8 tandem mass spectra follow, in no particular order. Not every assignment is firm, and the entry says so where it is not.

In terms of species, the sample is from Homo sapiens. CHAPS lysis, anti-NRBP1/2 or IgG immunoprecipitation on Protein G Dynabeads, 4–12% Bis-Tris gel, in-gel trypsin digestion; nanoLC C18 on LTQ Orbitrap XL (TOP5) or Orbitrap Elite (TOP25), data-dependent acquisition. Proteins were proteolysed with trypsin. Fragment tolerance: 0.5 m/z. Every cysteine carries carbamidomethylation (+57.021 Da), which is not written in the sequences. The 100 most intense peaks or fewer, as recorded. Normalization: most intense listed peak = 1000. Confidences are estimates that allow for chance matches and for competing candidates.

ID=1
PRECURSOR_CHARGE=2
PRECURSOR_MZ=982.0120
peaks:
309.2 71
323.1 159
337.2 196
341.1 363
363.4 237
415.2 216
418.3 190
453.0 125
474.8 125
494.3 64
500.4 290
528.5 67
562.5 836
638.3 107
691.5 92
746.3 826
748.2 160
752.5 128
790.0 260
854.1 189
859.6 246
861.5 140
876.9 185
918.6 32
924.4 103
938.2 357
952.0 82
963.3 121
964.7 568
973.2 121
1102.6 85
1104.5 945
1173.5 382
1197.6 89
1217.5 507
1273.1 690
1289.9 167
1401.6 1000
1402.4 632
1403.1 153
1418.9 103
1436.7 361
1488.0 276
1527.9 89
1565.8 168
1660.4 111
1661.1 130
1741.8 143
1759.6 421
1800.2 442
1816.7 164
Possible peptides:
  [Delta:H(2)C(2)]-FALGIFAINEAVESGDVGK: fairly confident, 90%
Protein match: Ras GTPase-activating-like protein IQGAP1 (IQGAP1, P46940)
Fragment matches: 415.2 -> b(4), 418.3 -> y(4), 500.4 -> a(5), 528.5 -> b(5), 562.5 -> y(6), 691.5 -> y(7), 746.3 -> b(7), 859.6 -> b(8), 861.5 -> y(9), 973.2 -> p-H2O 2+, 1102.6 -> b(10), 1104.5 -> y(11), 1173.5 -> b(11), 1217.5 -> y(12), 1401.6 -> b(13), 1402.4 -> b(13) isotope, 1527.9 -> b(15)-H2O, 1741.8 -> b(17)-H2O, 1759.6 -> b(17), 1816.7 -> b(18)

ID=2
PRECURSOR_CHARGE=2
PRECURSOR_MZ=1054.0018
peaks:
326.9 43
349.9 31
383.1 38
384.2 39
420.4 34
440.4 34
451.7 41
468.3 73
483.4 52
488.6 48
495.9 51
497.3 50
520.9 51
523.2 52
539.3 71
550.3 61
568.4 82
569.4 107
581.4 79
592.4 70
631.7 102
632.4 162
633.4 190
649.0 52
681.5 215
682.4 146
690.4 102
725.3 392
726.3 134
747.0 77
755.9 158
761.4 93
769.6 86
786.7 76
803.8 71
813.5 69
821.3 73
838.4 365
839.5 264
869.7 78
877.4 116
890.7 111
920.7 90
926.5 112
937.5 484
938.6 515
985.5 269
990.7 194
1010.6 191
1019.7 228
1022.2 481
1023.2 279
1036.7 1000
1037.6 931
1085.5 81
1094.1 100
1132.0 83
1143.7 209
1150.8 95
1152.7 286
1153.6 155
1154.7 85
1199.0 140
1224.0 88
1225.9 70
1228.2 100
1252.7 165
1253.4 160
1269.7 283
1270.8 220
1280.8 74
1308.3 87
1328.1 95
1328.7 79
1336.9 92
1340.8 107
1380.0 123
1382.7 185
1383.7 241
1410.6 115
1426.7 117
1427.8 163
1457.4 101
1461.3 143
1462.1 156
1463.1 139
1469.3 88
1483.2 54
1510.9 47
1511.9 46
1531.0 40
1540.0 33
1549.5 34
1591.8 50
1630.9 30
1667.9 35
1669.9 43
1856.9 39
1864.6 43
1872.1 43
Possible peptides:
  E[Dehydrated]LQSQISDTSVVLSM[Oxidation]DNSR: doubtful, 30%
  ELQSQISD[Dehydrated]TSVVLSM[Oxidation]DNSR: doubtful, 25%
  ELQSQISDTS[Dehydrated]VVLSM[Oxidation]DNSR: doubtful, 20%
  ELQS[Dehydrated]QISDTSVVLSM[Oxidation]DNSR: doubtful, 10%
Localization is not certain.
Fragment matches for the leading candidate: 440.4 -> b(4), 550.3 -> b(5)-H2O, 568.4 -> b(5), 681.5 -> b(6), 725.3 -> y(6), 726.3 -> y(6) isotope, 838.4 -> y(7), 937.5 -> y(8), 1036.7 -> y(9), 1252.7 -> b(12)-NH3, 1269.7 -> b(12), 1270.8 -> b(12) isotope, 1382.7 -> b(13), 1426.7 -> y(13), 1667.9 -> y(15)

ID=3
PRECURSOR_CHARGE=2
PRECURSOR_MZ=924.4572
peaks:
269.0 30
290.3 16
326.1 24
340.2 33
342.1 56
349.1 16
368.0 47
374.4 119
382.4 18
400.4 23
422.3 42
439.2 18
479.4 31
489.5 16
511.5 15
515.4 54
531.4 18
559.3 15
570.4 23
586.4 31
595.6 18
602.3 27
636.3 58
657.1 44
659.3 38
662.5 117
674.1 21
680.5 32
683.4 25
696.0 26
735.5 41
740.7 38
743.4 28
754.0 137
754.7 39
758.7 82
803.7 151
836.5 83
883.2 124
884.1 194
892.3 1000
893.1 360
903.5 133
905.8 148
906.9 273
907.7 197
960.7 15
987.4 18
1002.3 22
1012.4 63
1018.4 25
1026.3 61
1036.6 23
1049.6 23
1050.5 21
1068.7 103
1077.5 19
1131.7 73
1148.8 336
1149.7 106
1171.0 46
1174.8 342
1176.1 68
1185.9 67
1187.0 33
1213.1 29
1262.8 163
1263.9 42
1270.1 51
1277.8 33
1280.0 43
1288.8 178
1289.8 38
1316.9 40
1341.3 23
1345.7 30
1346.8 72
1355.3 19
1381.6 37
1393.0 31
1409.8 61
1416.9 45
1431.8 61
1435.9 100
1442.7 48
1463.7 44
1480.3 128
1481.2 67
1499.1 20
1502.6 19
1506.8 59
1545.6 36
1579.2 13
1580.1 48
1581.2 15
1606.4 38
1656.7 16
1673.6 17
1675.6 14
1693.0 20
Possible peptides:
  [Delta:H(2)C(2)]-NQVAM[Oxidation]NPTNTVFDAKR: leaning, 80%
Fragment matches: 340.2 -> a(3), 374.4 -> y(3), 422.3 -> b(4)-NH3, 489.5 -> y(4), 586.4 -> b(5), 636.3 -> y(5), 683.4 -> b(6)-NH3, 735.5 -> y(6), 836.5 -> y(7), 1131.7 -> y(10)-NH3, 1148.8 -> y(10), 1149.7 -> y(10) isotope, 1262.8 -> y(11), 1263.9 -> y(11) isotope, 1409.8 -> y(12), 1463.7 -> y(13)-NH3, 1545.6 -> b(14)

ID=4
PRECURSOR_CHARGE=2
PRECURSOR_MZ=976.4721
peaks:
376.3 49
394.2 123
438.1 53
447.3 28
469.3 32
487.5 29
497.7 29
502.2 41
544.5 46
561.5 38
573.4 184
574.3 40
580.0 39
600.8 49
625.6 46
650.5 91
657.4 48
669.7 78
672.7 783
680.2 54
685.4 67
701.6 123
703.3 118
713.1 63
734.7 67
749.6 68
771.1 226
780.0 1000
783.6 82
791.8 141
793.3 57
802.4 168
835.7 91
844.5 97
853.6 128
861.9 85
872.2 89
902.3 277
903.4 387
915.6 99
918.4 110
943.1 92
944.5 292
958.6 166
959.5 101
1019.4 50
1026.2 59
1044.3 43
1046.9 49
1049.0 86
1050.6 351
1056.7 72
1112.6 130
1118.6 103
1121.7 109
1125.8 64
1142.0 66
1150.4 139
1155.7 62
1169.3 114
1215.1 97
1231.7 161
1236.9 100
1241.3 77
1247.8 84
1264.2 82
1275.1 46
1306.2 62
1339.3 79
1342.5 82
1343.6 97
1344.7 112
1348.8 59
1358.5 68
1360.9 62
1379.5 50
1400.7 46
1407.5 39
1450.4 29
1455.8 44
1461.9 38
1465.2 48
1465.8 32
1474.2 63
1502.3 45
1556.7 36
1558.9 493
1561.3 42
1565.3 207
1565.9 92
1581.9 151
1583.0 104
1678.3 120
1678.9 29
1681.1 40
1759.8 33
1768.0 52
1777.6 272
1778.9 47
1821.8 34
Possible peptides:
  [Delta:H(2)C(2)]-YGM[Oxidation]PPQDAFTTQWLVR: fairly confident, 85%
Protein match: Chromodomain-helicase-DNA-binding protein 4 (CHD4, Q14839)
Fragment matches: 376.3 -> b(3)-H2O, 394.2 -> b(3), 561.5 -> y(9) 2+, 573.4 -> y(4), 574.3 -> y(4) isotope, 701.6 -> y(5), 771.1 -> y(13)-H2O 2+, 780.0 -> y(13) 2+, 802.4 -> y(6), 844.5 -> y(14)-H2O 2+, 853.6 -> y(14) 2+, 902.3 -> b(8), 903.4 -> y(7), 1050.6 -> y(8), 1121.7 -> y(9), 1150.4 -> b(10), 1379.5 -> b(12), 1558.9 -> y(13), 1678.9 -> b(14), 1759.8 -> b(15)-H2O, 1777.6 -> b(15)

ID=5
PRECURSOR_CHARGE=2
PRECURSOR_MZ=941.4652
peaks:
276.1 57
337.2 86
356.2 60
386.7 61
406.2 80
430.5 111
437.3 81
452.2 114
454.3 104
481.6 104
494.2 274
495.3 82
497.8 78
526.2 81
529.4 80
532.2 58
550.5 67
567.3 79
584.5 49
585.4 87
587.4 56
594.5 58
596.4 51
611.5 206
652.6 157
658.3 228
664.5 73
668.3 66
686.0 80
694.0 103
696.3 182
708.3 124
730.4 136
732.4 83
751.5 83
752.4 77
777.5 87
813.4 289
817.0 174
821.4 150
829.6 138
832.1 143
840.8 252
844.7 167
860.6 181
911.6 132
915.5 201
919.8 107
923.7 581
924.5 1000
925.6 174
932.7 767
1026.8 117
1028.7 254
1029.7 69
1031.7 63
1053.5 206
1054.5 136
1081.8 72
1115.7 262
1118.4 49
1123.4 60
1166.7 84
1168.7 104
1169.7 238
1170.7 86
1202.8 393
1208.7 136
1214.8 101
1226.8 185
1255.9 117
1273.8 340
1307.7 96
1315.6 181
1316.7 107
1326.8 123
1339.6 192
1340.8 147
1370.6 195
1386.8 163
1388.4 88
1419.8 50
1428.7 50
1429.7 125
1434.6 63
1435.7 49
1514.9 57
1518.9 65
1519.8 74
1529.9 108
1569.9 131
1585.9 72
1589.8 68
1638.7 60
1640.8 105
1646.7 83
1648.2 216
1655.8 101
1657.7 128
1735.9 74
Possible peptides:
  [Acetyl]-LAQVIFDKNDSDFEAK: leaning, 65%
Fragment matches: 337.2 -> b(3)-H2O, 437.3 -> b(4)-NH3, 454.3 -> b(4), 494.2 -> y(4), 495.3 -> y(4) isotope, 567.3 -> b(5), 658.3 -> y(11) 2+, 696.3 -> y(6), 829.6 -> b(7), 932.7 -> p-H2O 2+, 1053.5 -> y(9), 1054.5 -> y(9) isotope, 1273.8 -> b(11), 1315.6 -> y(11), 1316.7 -> y(11) isotope, 1370.6 -> b(12)-H2O, 1428.7 -> y(12), 1655.8 -> y(14), 1735.9 -> b(15)

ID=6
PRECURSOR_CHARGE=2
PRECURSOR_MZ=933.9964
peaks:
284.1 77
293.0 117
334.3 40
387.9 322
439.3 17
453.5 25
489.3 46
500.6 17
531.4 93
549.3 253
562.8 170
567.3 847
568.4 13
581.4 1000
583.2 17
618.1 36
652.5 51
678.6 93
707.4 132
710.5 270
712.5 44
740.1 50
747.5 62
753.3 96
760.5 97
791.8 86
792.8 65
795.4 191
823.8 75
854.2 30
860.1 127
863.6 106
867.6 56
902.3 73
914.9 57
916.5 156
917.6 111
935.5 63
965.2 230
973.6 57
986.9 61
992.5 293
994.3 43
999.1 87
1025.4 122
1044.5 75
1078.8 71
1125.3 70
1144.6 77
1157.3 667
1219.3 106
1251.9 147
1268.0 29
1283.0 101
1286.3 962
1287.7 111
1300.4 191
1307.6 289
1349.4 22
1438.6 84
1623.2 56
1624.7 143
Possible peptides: unknown

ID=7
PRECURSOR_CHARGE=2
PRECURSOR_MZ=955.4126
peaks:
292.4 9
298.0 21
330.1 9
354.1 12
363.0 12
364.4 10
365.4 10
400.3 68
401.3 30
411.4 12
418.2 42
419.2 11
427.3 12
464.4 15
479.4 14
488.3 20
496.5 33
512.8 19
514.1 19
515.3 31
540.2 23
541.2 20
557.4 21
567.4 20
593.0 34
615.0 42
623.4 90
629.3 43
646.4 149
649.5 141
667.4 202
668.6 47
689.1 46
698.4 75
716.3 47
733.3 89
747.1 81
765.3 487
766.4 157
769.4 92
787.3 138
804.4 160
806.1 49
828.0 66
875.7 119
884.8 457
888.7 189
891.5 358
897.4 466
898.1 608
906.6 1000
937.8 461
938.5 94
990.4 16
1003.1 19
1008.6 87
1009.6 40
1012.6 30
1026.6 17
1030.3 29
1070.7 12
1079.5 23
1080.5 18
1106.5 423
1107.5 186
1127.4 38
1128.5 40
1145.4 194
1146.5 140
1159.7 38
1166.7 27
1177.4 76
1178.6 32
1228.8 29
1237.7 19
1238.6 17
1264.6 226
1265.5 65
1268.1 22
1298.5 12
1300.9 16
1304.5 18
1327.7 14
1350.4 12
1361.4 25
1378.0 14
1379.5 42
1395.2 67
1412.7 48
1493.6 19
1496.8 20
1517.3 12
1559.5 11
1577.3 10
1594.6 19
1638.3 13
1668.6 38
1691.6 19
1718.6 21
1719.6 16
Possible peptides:
  NSTDLDSAPEDPTS[Phospho]PKR: confident, 98%
Protein match: Protein capicua homolog (CIC, Q96RK0)
Fragment matches: 400.3 -> y(3), 418.2 -> b(4), 419.2 -> b(4) isotope, 540.2 -> y(10)-H3PO4 2+, 629.3 -> b(6)-NH3, 646.4 -> b(6), 667.4 -> y(6)-H3PO4, 668.6 -> y(6)-H3PO4 isotope, 716.3 -> b(7)-NH3, 733.3 -> b(7), 747.1 -> y(13) 2+, 765.3 -> y(6), 766.4 -> y(6) isotope, 787.3 -> b(8)-NH3, 804.4 -> b(8) or y(14) 2+, 806.1 -> y(15)-H3PO4 2+, 898.1 -> y(16) 2+, 906.6 -> p-H3PO4 2+, 1008.6 -> y(9)-H3PO4, 1009.6 -> y(9)-H3PO4 isotope, 1012.6 -> b(10)-H2O, 1030.3 -> b(10), 1079.5 -> y(10)-H3PO4, 1080.5 -> y(10)-H3PO4 isotope, 1106.5 -> y(9), 1107.5 -> y(9) isotope, 1127.4 -> b(11)-H2O, 1128.5 -> b(11)-NH3, 1145.4 -> b(11), 1146.5 -> b(11) isotope, 1166.7 -> y(11)-H3PO4, 1177.4 -> y(10), 1264.6 -> y(11), 1265.5 -> y(11) isotope, 1379.5 -> y(12), 1412.7 -> b(14)-H3PO4, 1718.6 -> b(16)-NH3, 1719.6 -> b(16)-NH3 isotope

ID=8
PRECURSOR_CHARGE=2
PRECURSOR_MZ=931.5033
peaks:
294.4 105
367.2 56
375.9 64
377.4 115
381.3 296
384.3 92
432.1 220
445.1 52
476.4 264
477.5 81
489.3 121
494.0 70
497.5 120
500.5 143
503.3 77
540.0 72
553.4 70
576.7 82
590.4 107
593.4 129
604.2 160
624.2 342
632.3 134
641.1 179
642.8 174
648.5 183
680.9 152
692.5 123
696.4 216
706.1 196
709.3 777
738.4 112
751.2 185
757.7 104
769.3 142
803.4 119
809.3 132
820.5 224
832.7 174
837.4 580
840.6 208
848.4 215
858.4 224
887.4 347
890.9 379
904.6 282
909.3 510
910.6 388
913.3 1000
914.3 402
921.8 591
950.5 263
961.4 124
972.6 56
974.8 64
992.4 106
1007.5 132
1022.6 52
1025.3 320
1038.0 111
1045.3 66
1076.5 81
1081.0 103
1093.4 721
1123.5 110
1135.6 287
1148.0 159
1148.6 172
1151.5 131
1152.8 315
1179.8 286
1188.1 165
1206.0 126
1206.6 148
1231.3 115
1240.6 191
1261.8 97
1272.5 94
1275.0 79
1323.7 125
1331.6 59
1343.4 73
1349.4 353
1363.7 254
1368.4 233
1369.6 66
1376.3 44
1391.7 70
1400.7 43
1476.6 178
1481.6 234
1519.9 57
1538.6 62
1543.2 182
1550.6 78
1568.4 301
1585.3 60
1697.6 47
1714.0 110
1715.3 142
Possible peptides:
  TLQGLE[Methyl]IE[Methyl]LQSQLSM[Oxidation]K: leaning, 75%
  TIQGLE[Methyl]IE[Methyl]LQSQLSM[Oxidation]K: doubtful, 10%
The sequence fits with Ile and with Leu.
Fragment matches for the leading candidate: 494.0 -> y(4), 604.2 -> y(5)-H2O or y(10) 2+, 709.3 -> y(6), 751.2 -> b(7)-H2O, 769.3 -> b(7), 837.4 -> y(7), 950.5 -> y(8), 1007.5 -> b(9)-H2O, 1025.3 -> b(9), 1093.4 -> y(9), 1206.6 -> y(10), 1240.6 -> b(11), 1331.6 -> y(11)-H2O, 1349.4 -> y(11), 1368.4 -> b(12), 1481.6 -> b(13), 1519.9 -> y(13), 1550.6 -> b(14)-H2O, 1568.4 -> b(14), 1697.6 -> b(15)-H2O